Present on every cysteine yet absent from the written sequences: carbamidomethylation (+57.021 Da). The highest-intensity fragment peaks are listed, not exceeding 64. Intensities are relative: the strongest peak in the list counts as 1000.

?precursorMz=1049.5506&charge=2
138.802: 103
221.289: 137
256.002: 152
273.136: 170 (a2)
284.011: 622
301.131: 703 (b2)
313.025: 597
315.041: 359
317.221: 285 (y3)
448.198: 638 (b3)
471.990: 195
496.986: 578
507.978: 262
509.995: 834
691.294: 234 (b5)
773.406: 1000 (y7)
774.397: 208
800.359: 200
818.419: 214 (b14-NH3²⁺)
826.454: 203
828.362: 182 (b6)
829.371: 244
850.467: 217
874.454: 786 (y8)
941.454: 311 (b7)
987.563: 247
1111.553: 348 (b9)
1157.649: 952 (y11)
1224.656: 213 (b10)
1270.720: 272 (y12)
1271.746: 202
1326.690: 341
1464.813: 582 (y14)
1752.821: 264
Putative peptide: NWFWGHLGLITPTEEGLK
Estimated probability: 0.99
Modifications: none
Calculated mass: 2097.0684 Da
Precursor error: +8.7 ppm
Share of listed intensity explained: 54%
Bond coverage: 10 of 17
Protein's organism: Homo sapiens
Measured neutral mass: 2097.087 Da

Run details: The sample was taken from Homo sapiens. The protein sample was treated with trypsin for digestion. Fragmentation = HCD.